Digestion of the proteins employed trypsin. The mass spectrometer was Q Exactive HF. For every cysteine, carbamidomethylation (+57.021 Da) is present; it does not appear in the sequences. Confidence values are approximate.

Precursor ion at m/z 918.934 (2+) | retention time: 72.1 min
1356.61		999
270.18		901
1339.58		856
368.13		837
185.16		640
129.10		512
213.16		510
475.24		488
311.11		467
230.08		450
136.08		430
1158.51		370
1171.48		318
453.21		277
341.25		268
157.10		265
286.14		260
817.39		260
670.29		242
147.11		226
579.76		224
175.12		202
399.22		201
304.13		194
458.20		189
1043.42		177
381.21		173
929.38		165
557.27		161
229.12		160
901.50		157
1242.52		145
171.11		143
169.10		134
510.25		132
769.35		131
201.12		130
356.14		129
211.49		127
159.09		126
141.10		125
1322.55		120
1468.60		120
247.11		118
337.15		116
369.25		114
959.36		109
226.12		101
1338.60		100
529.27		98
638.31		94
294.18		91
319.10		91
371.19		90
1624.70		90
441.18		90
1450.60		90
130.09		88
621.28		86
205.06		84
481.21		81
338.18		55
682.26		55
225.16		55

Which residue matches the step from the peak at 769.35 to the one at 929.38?
The step is 160.03; cysteine (C) with carbamidomethylation has residue mass 160.03 and matches it.

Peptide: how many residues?
Residues: 17.

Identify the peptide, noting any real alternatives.
VIGVEPAGANCMQESFK
Confidence: 99%
Other candidates: -

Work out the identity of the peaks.
129.10 y1-H2O
130.09 y1-NH3
147.11 y1
185.16 a2
213.16 b2
226.12 int(PAG)
270.18 b3
286.14 int(GVE)
294.18 y2
341.25 a4
369.25 b4
381.21 y3
399.22 int(IGVE)
510.25 y4
621.28 y5-NH3
638.31 y5
670.29 y12++
769.35 y6
929.38 y7
1043.42 y8
1171.48 y10
1242.52 y11
1322.55 y12-NH3
1339.58 y12
1450.60 y13-H2O
1468.60 y13
1624.70 y15

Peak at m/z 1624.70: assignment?
The signal at m/z 1624.70 is annotated y15: the last 15 residues (GVEPAGANCMQESFK), charge 1+.

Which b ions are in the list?
b2, b3 and b4.

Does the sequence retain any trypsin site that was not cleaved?
It has none.

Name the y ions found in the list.
y1, y2, y3, y4, y5, y6, y7, y8, y10, y11, y12, y13 and y15.